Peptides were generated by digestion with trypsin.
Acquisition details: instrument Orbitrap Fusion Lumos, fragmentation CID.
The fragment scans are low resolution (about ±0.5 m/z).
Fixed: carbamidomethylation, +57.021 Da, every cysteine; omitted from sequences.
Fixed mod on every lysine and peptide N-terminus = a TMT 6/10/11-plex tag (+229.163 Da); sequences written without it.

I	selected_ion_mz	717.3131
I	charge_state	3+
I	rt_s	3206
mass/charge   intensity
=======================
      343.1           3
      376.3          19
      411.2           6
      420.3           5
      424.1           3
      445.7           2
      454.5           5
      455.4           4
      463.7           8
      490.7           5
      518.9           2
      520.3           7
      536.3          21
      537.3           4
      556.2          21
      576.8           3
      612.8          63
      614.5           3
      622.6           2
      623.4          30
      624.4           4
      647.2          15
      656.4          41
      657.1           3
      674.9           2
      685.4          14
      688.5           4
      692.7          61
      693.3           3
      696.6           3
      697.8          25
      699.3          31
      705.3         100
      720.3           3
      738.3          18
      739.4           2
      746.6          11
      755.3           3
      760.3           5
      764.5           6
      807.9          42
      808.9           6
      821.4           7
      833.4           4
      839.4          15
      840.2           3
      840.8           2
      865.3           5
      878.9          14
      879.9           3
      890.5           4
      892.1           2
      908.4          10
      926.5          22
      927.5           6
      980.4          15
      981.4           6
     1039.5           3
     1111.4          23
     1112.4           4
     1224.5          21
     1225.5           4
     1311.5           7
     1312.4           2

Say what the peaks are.
  376.3 y1
  536.3 y2
  623.4 y3
  738.3 y4
  839.4 y5
  420.3 y5 2+
  926.5 y6
  463.7 y6 2+
  1039.5 y7
  520.3 y7 2+
  865.3 b5
  980.4 b6
  1111.4 b7
  556.2 b7 2+
  1224.5 b8
  612.8 b8 2+
  1311.5 b9
  656.4 b9 2+
  764.5 b11 2+
  807.9 b12 2+
  821.4 y5-H2O
  908.4 y6-H2O
  647.2 b9-H2O 2+
  697.8 b10-H2O 2+
  755.3 b11-H2O 2+
  878.9 b13-H2O 2+
  537.3 y2 13C
  624.4 y3 13C
  739.4 y4 13C
  927.5 y6 13C
  981.4 b6 13C
  1112.4 b7 13C
  1225.5 b8 13C
  1312.4 b9 13C

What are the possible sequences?
CECGEDMLSTDSCK
Certainty: 99%

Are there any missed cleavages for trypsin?
There are none.

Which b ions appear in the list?
b5, b6, b7, b8, b9, b11 and b12.